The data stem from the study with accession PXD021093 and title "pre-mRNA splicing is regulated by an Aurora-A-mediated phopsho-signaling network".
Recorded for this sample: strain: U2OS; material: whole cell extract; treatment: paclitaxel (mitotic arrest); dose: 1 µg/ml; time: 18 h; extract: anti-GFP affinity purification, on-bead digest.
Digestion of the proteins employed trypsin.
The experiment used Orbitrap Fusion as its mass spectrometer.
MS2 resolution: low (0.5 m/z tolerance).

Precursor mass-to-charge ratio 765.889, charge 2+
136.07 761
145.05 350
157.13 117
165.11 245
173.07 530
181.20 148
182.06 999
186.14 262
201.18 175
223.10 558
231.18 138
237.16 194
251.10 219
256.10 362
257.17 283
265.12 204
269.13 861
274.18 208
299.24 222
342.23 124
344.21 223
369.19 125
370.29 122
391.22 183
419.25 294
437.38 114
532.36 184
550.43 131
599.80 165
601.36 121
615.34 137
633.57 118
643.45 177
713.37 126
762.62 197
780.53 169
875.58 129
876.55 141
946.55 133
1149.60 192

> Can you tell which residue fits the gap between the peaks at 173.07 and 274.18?
Gap of 101.11 observed, consistent with residue mass 101.05 for threonine (T).

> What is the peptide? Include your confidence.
{"TATYITELANALSY": "99%"}

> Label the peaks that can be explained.
182.06 [y1+ +Y], 269.13 [y2+ +S], 173.07 [b2+ +TA], 274.18 [b3+ +T], 550.43 [b5+ +YI], 780.53 [b7+ +TE], 1149.60 [b11+], 165.11 [y1-NH3+], 251.10 [y2-H2O+], 256.10 [b3-H2O+], 419.25 [b4-H2O+], 532.36 [b5-H2O+], 946.55 [b9-H2O+], 145.05 [a2+], 136.07 [immonium Y]